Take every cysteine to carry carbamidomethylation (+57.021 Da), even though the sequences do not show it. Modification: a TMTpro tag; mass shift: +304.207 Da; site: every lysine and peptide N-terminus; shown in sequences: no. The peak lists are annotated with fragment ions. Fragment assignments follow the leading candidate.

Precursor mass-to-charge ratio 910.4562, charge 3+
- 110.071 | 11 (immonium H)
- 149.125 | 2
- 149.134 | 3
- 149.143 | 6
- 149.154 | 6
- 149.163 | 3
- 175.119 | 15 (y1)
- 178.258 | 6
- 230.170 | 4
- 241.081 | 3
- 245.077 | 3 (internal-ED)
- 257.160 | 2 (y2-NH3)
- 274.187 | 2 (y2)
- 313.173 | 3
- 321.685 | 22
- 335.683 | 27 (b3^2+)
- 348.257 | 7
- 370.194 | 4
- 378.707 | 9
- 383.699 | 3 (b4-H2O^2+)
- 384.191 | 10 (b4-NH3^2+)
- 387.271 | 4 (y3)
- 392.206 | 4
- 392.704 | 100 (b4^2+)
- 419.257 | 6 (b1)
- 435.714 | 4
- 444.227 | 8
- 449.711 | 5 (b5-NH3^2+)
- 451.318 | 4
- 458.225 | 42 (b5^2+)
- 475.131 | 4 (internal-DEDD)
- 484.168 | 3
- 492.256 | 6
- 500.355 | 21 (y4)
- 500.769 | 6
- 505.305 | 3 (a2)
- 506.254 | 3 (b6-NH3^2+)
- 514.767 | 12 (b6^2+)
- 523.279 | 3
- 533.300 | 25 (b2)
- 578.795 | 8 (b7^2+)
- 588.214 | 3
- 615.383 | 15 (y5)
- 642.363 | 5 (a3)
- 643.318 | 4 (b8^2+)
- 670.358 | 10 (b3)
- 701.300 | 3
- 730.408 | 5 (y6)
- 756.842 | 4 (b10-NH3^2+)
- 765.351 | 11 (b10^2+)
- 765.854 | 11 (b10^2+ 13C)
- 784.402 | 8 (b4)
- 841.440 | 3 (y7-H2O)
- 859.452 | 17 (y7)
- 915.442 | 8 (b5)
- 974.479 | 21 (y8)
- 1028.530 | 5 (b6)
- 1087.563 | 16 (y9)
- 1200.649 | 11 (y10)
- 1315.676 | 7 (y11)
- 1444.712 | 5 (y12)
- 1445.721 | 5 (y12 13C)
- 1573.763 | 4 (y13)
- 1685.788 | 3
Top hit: NNHNMLQEEDLIDEDDILVR
Estimated probability: 0.99
Runners-up: n/a
PTMs: only the fixed ones
Calculated monoisotopic mass: 2728.3299 Da
Matched intensity: 79%
Bond coverage: 19 of 19
Species: Mus musculus
Neutral mass: 2728.347 Da
Stretches of unproven order: none

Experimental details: Organism(s): Mus musculus. The sample: material: heart. Digestion was done with trypsin. MS instrument: Orbitrap Fusion Lumos | fragmentation: HCD.